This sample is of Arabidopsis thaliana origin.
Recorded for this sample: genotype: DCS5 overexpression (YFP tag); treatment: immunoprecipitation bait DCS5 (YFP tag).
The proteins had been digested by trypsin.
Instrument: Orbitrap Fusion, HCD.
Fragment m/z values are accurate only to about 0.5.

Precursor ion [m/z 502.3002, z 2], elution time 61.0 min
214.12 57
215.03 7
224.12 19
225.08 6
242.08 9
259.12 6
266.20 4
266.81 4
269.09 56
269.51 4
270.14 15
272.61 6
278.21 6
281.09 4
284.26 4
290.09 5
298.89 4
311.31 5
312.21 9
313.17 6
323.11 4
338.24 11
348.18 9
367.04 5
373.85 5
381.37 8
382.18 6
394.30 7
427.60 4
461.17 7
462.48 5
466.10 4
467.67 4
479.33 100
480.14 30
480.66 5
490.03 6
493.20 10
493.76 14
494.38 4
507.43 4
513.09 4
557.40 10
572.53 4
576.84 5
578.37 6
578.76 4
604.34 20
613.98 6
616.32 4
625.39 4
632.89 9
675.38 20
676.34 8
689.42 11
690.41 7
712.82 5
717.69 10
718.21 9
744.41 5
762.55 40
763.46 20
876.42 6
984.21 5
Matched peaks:
- 269.09: y2+
- 479.33: y4+
- 578.37: y5+
- 675.38: y6+
- 338.24: y6++
- 762.55: y7+
- 242.08: b2+
- 744.41: y7-H2O+
- 224.12: b2-H2O+
- 312.21: b3-NH3+
- 604.34: b6-H2O+
- 214.12: a2+
- 493.20: precursor-H2O++
- 480.14: y4+ isotope
- 676.34: y6+ isotope
- 763.46: y7+ isotope
Candidates:
  QISPVPIHL	0.99
Mods: none
Monoisotopic mass: 1002.5862 Da
Error: -0.4 ppm
Explained intensity: 59%
Bonds covered: 5 of 8
Neutral mass: 1002.586 Da
Order taken from the database: Q1-I2, P6-I7, H8-L9